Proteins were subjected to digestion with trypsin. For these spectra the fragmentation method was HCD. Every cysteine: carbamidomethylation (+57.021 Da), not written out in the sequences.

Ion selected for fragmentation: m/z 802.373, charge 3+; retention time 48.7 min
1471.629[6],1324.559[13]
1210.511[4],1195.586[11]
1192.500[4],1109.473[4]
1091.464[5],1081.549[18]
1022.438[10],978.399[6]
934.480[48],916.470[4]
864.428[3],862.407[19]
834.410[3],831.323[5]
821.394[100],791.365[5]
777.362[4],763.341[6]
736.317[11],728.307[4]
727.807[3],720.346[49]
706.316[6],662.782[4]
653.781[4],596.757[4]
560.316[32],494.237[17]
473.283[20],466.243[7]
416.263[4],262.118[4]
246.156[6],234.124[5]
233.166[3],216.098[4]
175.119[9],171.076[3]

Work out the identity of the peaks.
y1 (175.119) | a3 (216.098) | NF-28 internal (234.124) | y2 (246.156) | NF internal (262.118) | y4 (416.263) | a5 (466.243) | y5 (473.283) | b5 (494.237) | y6 (560.316) | b12-18(2+) (596.757) | b13-18(2+) (653.781) | b13(2+) (662.782) | b7 (706.316) | y7 (720.346) | b14-17(2+) (727.807) | b14-17(2+)+i (728.307) | b14(2+) (736.317) | b8 (763.341) | y8 (821.394) | a9 (834.410) | b9 (862.407) | y9-18 (916.470) | y9 (934.480) | b10 (1022.438) | y10 (1081.549) | b11-18 (1091.464) | b11 (1109.473) | b12-18 (1192.500) | y11 (1195.586) | b12 (1210.511) | b13 (1324.559) | b14 (1471.629)

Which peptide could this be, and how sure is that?
ADGIHPN(deam)GVCSTNFLTCSGGIAR (prob. 0.98)

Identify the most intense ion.
For m/z 821.394, the assignment is y8: the last 8 residues (TCSGGIAR), charge 1+.

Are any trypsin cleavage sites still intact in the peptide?
No missed cleavages.

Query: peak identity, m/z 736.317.
The peak at m/z 736.317 is the ion b14(2+), which here means the first 14 residues (ADGIHPNGVCSTNF), charge 2+.

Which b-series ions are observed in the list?
b5, b7, b8, b9, b10, b11, b12, b13 and b14.